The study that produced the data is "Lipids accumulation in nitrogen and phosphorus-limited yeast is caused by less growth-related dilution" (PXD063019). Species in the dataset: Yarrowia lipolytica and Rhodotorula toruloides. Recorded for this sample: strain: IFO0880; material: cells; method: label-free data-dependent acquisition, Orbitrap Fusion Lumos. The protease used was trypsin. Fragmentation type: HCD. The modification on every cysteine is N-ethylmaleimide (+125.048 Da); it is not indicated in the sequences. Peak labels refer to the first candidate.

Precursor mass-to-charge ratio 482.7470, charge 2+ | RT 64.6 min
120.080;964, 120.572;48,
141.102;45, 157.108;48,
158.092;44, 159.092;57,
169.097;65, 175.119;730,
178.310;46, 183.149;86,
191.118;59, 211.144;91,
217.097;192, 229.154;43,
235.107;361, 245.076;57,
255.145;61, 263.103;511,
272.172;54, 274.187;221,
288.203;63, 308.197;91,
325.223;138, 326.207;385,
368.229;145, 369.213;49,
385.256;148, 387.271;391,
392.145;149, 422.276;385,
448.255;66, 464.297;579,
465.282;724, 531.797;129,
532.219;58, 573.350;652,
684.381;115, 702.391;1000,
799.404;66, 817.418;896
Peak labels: 702.391 y5, 120.080 immonium F, 817.418 y6, 175.119 y1, 573.350 y4, 263.103 b2, 387.271 y3, 235.107 a2, 274.187 y2, 392.145 b3, 684.381 y5-H2O, 799.404 y6-H2O, 159.092 immonium W, 245.076 internal-DE, 157.108 y1-H2O, 158.092 y1-NH3
Peptide matches:
1) FDEWIVR, 99%
Mods: none
Formula: C46H65N11O12
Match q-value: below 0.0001
Order not shown by the fragments: none